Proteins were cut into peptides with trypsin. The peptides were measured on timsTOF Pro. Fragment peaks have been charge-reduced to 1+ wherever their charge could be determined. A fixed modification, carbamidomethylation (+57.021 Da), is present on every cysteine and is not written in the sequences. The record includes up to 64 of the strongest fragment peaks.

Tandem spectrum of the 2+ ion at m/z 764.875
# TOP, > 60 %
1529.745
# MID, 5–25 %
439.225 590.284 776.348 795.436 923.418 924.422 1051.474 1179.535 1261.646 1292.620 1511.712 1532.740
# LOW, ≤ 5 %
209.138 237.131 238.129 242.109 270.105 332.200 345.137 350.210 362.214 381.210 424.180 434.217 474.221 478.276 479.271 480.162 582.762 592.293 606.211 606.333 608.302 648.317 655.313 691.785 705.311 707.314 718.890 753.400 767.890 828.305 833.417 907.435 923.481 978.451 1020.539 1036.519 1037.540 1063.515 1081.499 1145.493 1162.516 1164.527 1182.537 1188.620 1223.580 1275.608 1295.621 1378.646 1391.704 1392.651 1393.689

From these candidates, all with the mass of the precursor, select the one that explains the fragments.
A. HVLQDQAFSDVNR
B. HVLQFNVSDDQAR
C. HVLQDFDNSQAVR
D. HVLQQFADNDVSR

Option D. b and y ions matched in the spectrum: 7 for A, 7 for B, 7 for C and 11 for D.

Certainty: 99%
Fragment assignments: a2 209.138 | b2 237.131 | b4 478.276 | y5 590.284 | b5 606.333 | y6 705.311 | b6 753.400 | y7 776.348 | y8 923.418 | y9 1051.474 | y10-NH3 1162.516 | y10 1179.535 | y11 1292.620